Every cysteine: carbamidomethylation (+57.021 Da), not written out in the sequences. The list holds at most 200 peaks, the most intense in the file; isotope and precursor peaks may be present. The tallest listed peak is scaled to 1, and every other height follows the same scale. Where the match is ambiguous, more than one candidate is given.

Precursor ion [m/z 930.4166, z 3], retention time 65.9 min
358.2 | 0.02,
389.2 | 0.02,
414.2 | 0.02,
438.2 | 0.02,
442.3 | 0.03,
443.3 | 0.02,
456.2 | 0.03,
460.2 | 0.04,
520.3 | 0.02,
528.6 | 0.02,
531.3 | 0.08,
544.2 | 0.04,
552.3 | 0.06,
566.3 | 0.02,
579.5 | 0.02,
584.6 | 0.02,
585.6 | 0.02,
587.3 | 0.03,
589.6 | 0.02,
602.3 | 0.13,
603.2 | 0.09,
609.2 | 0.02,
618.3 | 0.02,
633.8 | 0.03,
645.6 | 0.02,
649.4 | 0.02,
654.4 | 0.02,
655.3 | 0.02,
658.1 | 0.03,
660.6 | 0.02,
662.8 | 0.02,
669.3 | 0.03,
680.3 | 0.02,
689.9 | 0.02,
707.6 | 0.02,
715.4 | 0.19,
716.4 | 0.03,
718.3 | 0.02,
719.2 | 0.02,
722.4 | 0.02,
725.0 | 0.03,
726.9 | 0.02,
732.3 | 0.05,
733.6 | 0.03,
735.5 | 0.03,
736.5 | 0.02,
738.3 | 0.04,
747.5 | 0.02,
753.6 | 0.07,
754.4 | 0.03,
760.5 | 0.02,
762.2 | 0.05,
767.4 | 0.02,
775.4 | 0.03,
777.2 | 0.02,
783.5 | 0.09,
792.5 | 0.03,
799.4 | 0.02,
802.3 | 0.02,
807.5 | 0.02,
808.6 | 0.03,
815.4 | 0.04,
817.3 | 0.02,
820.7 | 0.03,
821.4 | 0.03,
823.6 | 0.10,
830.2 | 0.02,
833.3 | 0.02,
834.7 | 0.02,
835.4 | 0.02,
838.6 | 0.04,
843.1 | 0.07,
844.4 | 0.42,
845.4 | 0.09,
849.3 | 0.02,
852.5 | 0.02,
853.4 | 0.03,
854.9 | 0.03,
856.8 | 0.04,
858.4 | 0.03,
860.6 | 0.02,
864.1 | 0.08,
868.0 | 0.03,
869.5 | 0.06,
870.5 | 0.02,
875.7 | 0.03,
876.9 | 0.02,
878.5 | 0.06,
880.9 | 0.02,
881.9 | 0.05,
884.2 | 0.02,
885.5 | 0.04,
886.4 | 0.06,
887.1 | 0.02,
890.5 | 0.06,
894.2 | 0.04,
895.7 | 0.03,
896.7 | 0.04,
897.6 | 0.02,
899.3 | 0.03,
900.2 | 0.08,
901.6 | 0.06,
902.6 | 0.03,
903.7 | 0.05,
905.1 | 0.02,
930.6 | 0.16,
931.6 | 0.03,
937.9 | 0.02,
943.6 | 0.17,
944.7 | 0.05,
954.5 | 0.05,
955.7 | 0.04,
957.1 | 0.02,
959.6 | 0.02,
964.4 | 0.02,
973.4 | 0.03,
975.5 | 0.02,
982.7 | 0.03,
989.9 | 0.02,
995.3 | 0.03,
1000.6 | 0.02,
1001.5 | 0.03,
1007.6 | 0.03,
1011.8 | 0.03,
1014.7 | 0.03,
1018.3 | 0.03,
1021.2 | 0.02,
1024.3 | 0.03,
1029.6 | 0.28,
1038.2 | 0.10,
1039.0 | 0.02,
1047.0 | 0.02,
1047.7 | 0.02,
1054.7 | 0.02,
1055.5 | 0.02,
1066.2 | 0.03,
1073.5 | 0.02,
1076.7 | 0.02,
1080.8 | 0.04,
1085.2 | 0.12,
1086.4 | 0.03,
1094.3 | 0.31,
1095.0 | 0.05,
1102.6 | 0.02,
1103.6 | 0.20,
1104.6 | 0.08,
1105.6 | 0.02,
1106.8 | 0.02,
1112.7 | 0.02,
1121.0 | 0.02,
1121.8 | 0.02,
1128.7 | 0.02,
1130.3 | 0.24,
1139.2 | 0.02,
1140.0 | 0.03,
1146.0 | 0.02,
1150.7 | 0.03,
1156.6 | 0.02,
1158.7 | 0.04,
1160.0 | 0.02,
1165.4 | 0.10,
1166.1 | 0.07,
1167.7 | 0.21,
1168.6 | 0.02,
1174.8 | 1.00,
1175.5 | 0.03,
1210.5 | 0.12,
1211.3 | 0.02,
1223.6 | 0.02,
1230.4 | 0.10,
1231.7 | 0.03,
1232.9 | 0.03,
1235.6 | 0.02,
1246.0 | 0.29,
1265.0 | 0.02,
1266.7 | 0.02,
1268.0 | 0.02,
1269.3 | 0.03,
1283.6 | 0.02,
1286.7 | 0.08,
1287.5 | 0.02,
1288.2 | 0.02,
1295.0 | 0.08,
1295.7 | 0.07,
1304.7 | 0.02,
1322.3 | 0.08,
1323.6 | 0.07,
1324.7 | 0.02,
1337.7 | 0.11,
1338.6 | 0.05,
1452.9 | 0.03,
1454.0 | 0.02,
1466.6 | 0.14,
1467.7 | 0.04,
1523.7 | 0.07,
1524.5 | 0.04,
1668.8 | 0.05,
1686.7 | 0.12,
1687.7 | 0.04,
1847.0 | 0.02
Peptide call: (+27.99)-NANQFEGNDRYEGYCVELAAEIAK (0.85)
PTMs: formylation on the N-terminus
Chemical formula: C119H177N33O43S
Theoretical neutral mass: 2788.2399 Da
Backbone bonds with an ion: 15 of 23
Precursor neutral mass: 2788.228 Da
Ion assignments: y4-H2O 442.3, b4 456.2, y4 460.2, y5 531.3, y6 602.3, y7 715.4, y7 M+1 716.4, y13^2 726.9, b6 732.3, y9 943.6, y9 M+1 944.7, b16^2 973.4, b9 1018.3, y18^2 1029.6, b17^2 1038.2, y19^2 or b18^2 1094.3, y10 1103.6, y10 M+1 1104.6, b19^2 1130.3, b20^2 1165.4, y20^2 1167.7, b21^2 1230.4, y11 1266.7, b23^2 1322.3, y12 1323.6, y12 M+1 1324.7, b11 1337.7, b11 M+1 1338.6, b12 1466.6, b12 M+1 1467.7, b13 1523.7, b13 M+1 1524.5, b14 1686.7, b14 M+1 1687.7

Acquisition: Species listed for the study: Mus musculus and Rattus norvegicus. Sample details: method: Orbitrap Elite, nanoLC-MS/MS, CID top-10, positive; genotype: wild type; treatment: affinity purification with anti-GluA1-4 antibody mix. The protease used was trypsin. Acquired with CID fragmentation. Low-resolution MS/MS; allow 0.5 m/z on fragment masses.